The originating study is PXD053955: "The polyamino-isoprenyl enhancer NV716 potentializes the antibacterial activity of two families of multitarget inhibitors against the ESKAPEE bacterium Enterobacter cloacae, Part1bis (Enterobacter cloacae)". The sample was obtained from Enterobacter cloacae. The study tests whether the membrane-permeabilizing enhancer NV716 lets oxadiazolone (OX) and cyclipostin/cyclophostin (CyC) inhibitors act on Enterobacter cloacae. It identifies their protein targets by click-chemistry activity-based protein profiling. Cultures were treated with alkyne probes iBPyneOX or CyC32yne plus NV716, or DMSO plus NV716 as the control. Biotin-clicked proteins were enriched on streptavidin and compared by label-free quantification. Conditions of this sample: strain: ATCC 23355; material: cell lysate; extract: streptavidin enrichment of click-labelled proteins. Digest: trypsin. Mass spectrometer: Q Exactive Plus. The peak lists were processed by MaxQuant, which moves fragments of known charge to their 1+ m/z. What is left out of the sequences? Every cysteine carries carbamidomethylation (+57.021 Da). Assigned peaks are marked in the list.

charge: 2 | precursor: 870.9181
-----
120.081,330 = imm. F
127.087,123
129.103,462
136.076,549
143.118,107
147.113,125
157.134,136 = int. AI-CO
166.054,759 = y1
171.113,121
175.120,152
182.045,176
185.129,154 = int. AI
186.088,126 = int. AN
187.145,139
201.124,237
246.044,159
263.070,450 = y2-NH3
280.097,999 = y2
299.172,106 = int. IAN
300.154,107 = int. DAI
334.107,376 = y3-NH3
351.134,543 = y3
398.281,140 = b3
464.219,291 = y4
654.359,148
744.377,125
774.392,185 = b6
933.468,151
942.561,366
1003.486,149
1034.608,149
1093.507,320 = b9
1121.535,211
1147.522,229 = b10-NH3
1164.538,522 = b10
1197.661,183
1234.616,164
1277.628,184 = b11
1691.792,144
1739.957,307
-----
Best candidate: LLK[+43.0058]CSEFGDAIIANM[+15.9949]
Confidence: likely
Close rivals: [+43.0058]-LLKCSEFGDAIIANM[+15.9949] [unlikely]
Neutral mass: 1739.822 Da